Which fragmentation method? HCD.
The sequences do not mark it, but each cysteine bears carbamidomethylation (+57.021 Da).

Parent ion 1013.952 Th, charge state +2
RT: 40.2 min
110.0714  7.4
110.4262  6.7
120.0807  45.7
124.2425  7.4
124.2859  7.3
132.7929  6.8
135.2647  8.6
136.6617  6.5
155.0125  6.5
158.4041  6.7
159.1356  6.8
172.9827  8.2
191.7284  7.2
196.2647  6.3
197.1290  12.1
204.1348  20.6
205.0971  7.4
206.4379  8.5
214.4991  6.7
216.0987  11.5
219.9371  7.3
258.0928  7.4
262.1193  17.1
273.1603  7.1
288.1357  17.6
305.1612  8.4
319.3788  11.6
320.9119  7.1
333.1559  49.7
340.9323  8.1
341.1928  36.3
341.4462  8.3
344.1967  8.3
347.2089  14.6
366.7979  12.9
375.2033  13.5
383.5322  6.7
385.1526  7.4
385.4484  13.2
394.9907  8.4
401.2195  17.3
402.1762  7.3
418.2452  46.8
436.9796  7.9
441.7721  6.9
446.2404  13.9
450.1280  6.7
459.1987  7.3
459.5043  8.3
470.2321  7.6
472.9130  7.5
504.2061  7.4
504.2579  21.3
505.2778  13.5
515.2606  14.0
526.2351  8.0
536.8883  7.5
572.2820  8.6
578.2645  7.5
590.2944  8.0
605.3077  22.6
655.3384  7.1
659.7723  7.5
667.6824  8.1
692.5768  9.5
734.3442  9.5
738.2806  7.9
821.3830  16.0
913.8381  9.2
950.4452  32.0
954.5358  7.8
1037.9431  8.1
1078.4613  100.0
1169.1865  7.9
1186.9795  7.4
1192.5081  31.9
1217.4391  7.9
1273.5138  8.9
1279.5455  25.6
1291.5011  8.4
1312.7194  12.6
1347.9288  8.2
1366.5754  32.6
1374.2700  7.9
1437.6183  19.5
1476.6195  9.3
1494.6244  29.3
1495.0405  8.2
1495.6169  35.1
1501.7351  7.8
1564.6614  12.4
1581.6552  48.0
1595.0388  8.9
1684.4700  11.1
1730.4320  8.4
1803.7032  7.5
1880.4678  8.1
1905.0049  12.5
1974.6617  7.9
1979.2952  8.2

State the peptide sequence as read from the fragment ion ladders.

Charge 2+ and m/z 1013.952 put the neutral mass of the precursor at 2025.889 Da.

y ions in order from the C-terminus, measured from water plus a proton (19.018):
y2 204.1348: +185.1170 = a gap consistent with G + K
y3 341.1928: +137.0580 = H
y4 504.2579: +163.0651 = Y
y5 605.3077: +101.0498 = T
y6 734.3442: +129.0365 = E
y7 821.3830: +87.0388 = S
y9 1078.4613: +257.0783 = a gap consistent with C(+57.02) + P
y10 1192.5081: +114.0468 = N
y11 1279.5455: +87.0374 = S
y12 1366.5754: +87.0299 = S
y13 1437.6183: +71.0429 = A
y14 1494.6244: +57.0061 = G
y15 1581.6552: +87.0308 = S
Remainder from the last y ion to MH+: 445.24 = a stretch of undetermined residues

b ladder as read from the N-terminus, with a proton (1.007) as the base:
b? 333.1559: +332.1486 = a stretch of undetermined residues
b? 446.2404: +113.0845 = L/I
b? 590.2944: +144.0540 = a gap consistent with G + S

Putting the steps together: [332.1486]LSGASSN[257.0783]SETYH[185.1170]. This is not a full sequence. Leu and Ile weigh the same, so both are written L.

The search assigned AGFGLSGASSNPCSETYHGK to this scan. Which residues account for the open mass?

The gap of 332.1486 is AGFG, calculated 332.148.
The gap of 257.0783 is PC(+57.02), calculated 257.083.
The gap of 185.1170 is GK, calculated 185.116.
Calculated mass 2025.885 Da; observed 2025.889 Da.

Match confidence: 99%
Identified fragments: imm. H = 110.0714, imm. F = 120.0807, y2 = 204.1348, int GF = 205.0971, int SGA = 216.0987, int PC = 258.0928, int GFG = 262.1193, a4 = 305.1612, b4 = 333.1559, y3 = 341.1928, int GFGL = 375.2033, int TYH = 402.1762, a5 = 418.2452, b5 = 446.2404, int TYHG = 459.1987, y4 = 504.2579, b6-H2O = 515.2606, b7-H2O = 572.2820, b7 = 590.2944, y5 = 605.3077, y6 = 734.3442, int PCSETY = 738.2806, y7 = 821.3830, y9 = 1078.4613, y10 = 1192.5081, y11 = 1279.5455, y12 = 1366.5754, y13 = 1437.6183, y14-H2O = 1476.6195, y14 = 1494.6244, y14 isotope = 1495.6169, y15-NH3 = 1564.6614, y15 = 1581.6552